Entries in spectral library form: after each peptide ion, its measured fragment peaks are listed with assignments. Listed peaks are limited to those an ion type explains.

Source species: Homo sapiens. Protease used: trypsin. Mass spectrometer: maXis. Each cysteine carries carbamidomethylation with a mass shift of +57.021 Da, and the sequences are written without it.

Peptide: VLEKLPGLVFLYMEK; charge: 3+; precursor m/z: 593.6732
268.168   7 (internal-LPG)
295.114   6 (internal-YM)
367.234   12 (internal-PGLV)
371.233   7 (internal-LEK)
407.199   31 (y3)
466.310   17 (b9-H2O^2+)
468.287   4 (internal-EKLP)
548.854   22 (b10^2+)
570.267   40 (y4)
583.387   6 (b5)
598.822   18 (y10^2+)
683.341   61 (y5)
719.407   7 (y12^2+)
737.467   6 (b7)
783.944   9 (y13^2+)
822.555   10 (a8)
830.422   91 (y6)
850.540   100 (b8)
929.486   28 (y7)
931.612   6 (b9-H2O)
949.605   25 (b9)
1096.694   5 (b10)
1196.654   30 (y10)
Est. probability: 99%